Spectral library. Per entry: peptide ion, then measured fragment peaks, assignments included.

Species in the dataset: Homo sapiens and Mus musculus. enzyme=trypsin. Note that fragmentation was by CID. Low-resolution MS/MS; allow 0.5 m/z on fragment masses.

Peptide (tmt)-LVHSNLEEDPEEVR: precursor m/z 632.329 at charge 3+
230.2 8
274.2 25 y2
290.4 9 b3^2
333.8 7 b4^2
376.4 14
381.7 40
390.7 82 b5^2
403.2 16 y3
433.1 16
442.4 25 b2
447.2 61 b6^2
502.9 16 b7-18^2
503.6 8
511.8 72 b7^2
576.3 34 b8^2
579.4 36 b3
593.3 7
599.2 10
600.2 9
601.1 8
611.1 11
612.3 13 y5-17
614.7 14
620.5 33
623.6 20
624.3 8
625.2 18 b9-17^2 or b9-18^2
626.4 100 prec-18^3
629.4 16 y5
650.1 8
696.5 9
744.3 22 y6
746.4 8
811.5 22 b12^2
825.0 10
873.3 38 y7
874.3 9 y7+i
1002.3 35 y8
1003.6 14
1115.2 11
Match confidence: 99%

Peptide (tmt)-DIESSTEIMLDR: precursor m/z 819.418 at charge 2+
345.1 60 b1
395.3 12
458.2 20 b2
587.5 76
647.2 52 y5
648.2 24 y5+i
674.1 23 b4
791.5 11
792.7 17
796.8 12
797.6 15
801.7 24
810.5 85 prec-18^2
902.3 12
964.3 23 y8
973.5 16 b7-18
991.3 90 b7
992.5 34
1001.2 12
1051.3 63 y9
1052.3 33 y9+i
1104.4 33 b8
1114.4 14
1180.3 21 y10
1181.1 26
1235.3 29 b9
1236.2 16 b9+i
1243.4 13
1293.4 42 y11
1294.2 28 y11+i
1408.1 17
1409.0 17
1463.3 100
1464.2 34
1479.1 18
1480.2 40
1481.1 33
1482.1 39
1483.2 31
1484.2 16
Match confidence: 99%